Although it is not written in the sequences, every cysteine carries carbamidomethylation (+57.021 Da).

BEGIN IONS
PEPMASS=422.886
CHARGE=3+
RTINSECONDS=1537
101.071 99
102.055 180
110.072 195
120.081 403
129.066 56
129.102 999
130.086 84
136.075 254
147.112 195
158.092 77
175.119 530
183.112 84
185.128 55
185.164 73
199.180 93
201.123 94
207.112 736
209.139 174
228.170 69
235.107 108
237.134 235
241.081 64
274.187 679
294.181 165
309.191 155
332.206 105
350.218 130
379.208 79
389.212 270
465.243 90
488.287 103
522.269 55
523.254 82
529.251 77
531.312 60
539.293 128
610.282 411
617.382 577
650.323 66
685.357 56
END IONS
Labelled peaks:
* 175.119 = y1+ +R
* 274.187 = y2+ +V
* 389.212 = y3+ +D
* 488.287 = y4+ +V
* 237.134 = b2+ +HV
* 350.218 = b3+ +I
* 465.243 = b4+ +D
* 522.269 = b5+ +G
* 650.323 = b6+ +Q
* 158.092 = y1-NH3+
* 332.206 = b3-H2O+
* 209.139 = a2+
* 101.071 = Q immonium
* 102.055 = E immonium
* 110.072 = H immonium
What it could be:
#1 HVIDGQEVDVR, 0.99
PTMs: none; Elemental formula: C53H87N17O19; Calculated monoisotopic mass: 1265.6364 Da; Intensity explained: 37%; Cleavages seen: 9 of 10; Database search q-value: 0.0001; Protein match: RNA recognition motif-containing protein (TGGT1_310050, S7UT12); Protein's organism: Toxoplasma gondii; Precursor neutral mass: 1265.636 Da; Residues the ladder does not order: H1-V2

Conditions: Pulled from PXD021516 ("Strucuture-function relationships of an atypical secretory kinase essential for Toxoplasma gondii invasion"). Biological source: Toxoplasma gondii GT1. Peptides were produced with trypsin as the protease. MS/MS acquired on Q Exactive Plus.